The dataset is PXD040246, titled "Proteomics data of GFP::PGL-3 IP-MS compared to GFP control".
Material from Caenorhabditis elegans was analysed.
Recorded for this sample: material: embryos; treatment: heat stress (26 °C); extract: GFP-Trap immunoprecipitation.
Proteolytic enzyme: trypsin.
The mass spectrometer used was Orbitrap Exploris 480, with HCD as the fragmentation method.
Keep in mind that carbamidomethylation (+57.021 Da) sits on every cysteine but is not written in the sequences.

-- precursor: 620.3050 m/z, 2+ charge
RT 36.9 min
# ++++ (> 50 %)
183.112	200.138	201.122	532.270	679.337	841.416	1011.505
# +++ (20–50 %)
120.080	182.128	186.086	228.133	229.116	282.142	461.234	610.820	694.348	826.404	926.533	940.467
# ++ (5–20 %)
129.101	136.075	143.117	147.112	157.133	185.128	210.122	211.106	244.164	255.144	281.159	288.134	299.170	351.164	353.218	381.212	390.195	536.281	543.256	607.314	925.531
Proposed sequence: EVANFFAANEK
Probability correct: 99%
Alternative assignments: none
Calculated monoisotopic mass: 1238.5932 Da; Matched intensity: 41%; Cleavages seen: 7 of 10; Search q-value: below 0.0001; Neutral mass: 1238.595 Da
Peak annotations: 201.122 a2 | 679.337 y6 | 532.270 y5 | 120.080 imm(F) | 229.116 b2 | 826.404 y7 | 461.234 y4 | 186.086 internal AN | 282.142 b3-H2O | 390.195 y3 | 211.106 b2-H2O | 129.101 y1-H2O | 147.112 y1 | 543.256 b5-H2O